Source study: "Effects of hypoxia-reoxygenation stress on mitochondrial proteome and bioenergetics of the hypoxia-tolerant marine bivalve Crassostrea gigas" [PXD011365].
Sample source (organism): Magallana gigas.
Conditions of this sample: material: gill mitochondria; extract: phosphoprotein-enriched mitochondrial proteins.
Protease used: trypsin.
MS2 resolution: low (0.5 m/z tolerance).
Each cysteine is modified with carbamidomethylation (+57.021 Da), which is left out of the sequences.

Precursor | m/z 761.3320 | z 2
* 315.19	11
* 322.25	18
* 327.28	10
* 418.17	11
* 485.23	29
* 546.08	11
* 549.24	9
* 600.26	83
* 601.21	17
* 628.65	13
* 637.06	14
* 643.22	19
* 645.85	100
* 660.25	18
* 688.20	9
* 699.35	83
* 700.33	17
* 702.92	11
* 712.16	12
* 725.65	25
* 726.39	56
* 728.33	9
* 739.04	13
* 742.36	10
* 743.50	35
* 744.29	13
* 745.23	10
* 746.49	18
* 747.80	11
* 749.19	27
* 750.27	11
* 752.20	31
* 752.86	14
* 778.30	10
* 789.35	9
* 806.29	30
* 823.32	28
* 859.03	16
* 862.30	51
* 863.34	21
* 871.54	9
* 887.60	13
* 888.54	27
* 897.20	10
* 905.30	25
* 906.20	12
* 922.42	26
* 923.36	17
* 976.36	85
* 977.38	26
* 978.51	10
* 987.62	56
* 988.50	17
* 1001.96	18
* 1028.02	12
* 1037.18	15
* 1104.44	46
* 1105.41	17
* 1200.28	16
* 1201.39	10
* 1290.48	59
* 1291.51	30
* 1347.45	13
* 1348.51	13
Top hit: ACWQNYVDYFR
Chance of being right: 99%
Modified residues: only the fixed ones
Error: -0.8 ppm
Backbone bonds with an ion: 9 of 10
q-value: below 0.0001
Measured neutral mass: 1520.649 Da
Identified fragments:
322.25,y2
485.23,y3
600.26,y4
699.35,y5
862.30,y6
976.36,y7
1104.44,y8
1290.48,y9
645.85,y9++
418.17,b3
546.08,b4
660.25,b5
823.32,b6
922.42,b7
1347.45,b10
643.22,b5-NH3
806.29,b6-NH3
905.30,b7-NH3
752.20,precursor-H2O++
601.21,y4 13C
700.33,y5 13C
863.34,y6 13C
906.20,b7-NH3 13C
923.36,b7 13C
977.38,y7 13C
1105.41,y8 13C
1291.51,y9 13C
1348.51,b10 13C